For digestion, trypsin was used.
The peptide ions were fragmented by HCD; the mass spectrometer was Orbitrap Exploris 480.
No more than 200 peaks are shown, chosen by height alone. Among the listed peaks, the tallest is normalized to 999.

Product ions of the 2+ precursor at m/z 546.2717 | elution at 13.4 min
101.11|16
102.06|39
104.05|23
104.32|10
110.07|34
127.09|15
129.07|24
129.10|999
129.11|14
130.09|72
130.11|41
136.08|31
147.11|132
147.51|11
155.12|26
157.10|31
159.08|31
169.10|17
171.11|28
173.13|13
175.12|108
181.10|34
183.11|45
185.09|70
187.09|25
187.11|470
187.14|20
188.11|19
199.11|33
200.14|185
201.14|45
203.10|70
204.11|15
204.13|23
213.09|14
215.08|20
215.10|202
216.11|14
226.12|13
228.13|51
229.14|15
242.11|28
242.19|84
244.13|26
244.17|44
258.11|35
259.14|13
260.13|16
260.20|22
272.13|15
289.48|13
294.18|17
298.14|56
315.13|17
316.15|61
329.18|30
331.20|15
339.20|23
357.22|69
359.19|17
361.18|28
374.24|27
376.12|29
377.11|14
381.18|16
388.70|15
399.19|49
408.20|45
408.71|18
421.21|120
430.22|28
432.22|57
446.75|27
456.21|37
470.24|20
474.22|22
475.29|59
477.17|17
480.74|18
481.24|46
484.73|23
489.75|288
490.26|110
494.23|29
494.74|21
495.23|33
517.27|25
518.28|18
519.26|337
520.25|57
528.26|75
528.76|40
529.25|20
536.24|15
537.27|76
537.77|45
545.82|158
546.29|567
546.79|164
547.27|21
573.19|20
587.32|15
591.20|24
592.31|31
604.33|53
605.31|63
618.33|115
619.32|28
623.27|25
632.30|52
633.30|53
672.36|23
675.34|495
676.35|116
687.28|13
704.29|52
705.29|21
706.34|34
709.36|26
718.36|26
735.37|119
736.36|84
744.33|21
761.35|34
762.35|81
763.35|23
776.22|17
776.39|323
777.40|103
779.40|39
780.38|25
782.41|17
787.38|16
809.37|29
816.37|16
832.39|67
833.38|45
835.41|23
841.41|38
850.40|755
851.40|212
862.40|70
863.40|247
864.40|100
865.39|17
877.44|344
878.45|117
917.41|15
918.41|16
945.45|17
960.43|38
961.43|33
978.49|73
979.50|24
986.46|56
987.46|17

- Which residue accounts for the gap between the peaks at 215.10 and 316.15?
  Here the gap is 101.05, a match for threonine (T) with its residue mass of 101.05.

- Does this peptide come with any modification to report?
  The answer is no.

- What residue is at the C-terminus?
  Arginine, symbol R.

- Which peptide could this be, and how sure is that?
  DVTTGVSAADR (confidence 0.99)

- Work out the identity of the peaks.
  129.11 = immonium R, 175.12 = y1, 187.11 = a2, 188.11 = a2 13C, 215.10 = b2, 216.11 = b2 13C, 226.12 = int GVS-H2O, 242.11 = int TTG-H2O, 244.13 = int GVS, 258.11 = int AAD, 260.13 = int TTG, 298.14 = b3-H2O, 316.15 = b3, 329.18 = int VSAA, 359.19 = int VTTG, 361.18 = y3, 388.70 = y8(2+), 399.19 = b4-H2O, 430.22 = y9-H2O(2+), 432.22 = y4, 456.21 = b5-H2O, 474.22 = b5, 519.26 = y5, 537.27 = precursor-H2O(2+), 537.77 = precursor-H2O(2+) 13C, 618.33 = y6, 675.34 = y7, 676.35 = y7 13C, 776.39 = y8, 777.40 = y8 13C, 877.44 = y9, 878.45 = y9 13C
Looks chimeric with: LKDMETNLK (2+), giving 147.11 = y1, 242.19 = b2, 260.20 = y2, 357.22 = b3, 374.24 = y3, 475.29 = y4, 604.33 = y5, 735.37 = y6, 832.39 = b7, 850.40 = y7, 978.49 = y8